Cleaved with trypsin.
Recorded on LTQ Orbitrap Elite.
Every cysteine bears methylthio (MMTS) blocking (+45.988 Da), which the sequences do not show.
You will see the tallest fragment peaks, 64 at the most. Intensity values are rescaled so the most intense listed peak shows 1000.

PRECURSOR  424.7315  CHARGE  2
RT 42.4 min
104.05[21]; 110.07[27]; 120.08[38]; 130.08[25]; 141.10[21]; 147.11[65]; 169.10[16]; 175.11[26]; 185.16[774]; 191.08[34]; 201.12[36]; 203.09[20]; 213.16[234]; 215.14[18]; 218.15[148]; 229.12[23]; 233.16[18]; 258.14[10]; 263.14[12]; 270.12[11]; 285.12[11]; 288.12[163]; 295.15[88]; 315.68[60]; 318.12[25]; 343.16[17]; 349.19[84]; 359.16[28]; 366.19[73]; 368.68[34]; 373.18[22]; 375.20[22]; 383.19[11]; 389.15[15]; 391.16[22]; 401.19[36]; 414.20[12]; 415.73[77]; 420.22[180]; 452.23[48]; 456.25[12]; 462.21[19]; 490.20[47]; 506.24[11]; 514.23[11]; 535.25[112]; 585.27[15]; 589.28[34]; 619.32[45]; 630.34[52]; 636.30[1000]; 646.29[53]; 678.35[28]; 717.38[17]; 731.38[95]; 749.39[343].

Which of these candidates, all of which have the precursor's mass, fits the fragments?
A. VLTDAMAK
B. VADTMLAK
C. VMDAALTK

A - VLTDAMAK. b and y ions matched to peaks: 9 for A, 5 for B and 3 for C.

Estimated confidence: 99%
Fragment ions: y6 = 636.30, a2 = 185.16, y7 = 749.39, b2 = 213.16, y4 = 420.22, int(TDA) = 288.12, y2 = 218.15, y5 = 535.25, y7-18 = 731.38, y3 = 349.19, prec-18^2 = 415.73, y7-18^2 = 366.19, y1 = 147.11, y2-17 = 201.12, y1-17 = 130.08, y7^2 = 375.20, immonium M = 104.05, int(DAMA) = 389.15